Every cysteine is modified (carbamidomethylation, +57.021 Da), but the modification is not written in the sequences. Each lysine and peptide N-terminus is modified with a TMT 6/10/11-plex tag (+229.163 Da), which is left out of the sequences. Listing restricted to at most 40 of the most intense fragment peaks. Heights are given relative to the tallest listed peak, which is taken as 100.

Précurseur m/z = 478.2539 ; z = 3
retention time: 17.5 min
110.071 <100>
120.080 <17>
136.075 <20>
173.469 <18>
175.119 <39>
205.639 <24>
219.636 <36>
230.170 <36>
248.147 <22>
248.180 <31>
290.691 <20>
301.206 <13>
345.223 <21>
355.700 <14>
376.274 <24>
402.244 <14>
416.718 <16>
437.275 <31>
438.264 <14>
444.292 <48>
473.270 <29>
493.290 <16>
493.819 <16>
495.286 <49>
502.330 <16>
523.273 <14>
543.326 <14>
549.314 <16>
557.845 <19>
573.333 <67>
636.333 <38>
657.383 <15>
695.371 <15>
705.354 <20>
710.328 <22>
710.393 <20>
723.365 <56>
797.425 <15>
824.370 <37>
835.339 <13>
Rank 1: GWYSHEVGLR [0.99]
Chemical formula: C63[13C]4H98N17[15N]O17 | Precursor mass error: -4.4 ppm | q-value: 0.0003 | Taxon: Chaetomium thermophilum | Order not shown by the fragments: G1-W2, G8-L9
Peak annotations:
110.071 <100> (imm. H)
120.080 <17> (none)
136.075 <20> (imm. Y)
173.469 <18> (none)
175.119 <39> (y1)
205.639 <24> (none)
219.636 <36> (none)
230.170 <36> (cleaved tag)
248.147 <22> (none)
248.180 <31> (none)
290.691 <20> (none)
301.206 <13> (none)
345.223 <21> (y3)
355.700 <14> (y6 2+)
376.274 <24> (none)
402.244 <14> (none)
416.718 <16> (none)
437.275 <31> (none)
438.264 <14> (none)
444.292 <48> (y4)
473.270 <29> (b2)
493.290 <16> (none)
493.819 <16> (none)
495.286 <49> (none)
502.330 <16> (none)
523.273 <14> (none)
543.326 <14> (none)
549.314 <16> (none)
557.845 <19> (none)
573.333 <67> (y5)
636.333 <38> (b3)
657.383 <15> (none)
695.371 <15> (a4)
705.354 <20> (b4-H2O)
710.328 <22> (none)
710.393 <20> (y6)
723.365 <56> (b4)
797.425 <15> (y7)
824.370 <37> (none)
835.339 <13> (none)

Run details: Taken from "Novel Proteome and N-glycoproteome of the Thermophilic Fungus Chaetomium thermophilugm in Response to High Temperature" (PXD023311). Taxonomy: Thermochaetoides thermophila. The sample: strain: CGMCC 3.17990; material: mycelium; medium: CCM medium; time: 3 days growth; temperature: 30, 50 and 55 °C mixed in one TMT set; fraction: 11. Proteins were cut into peptides with trypsin. Run on Q Exactive Plus, fragmented with HCD.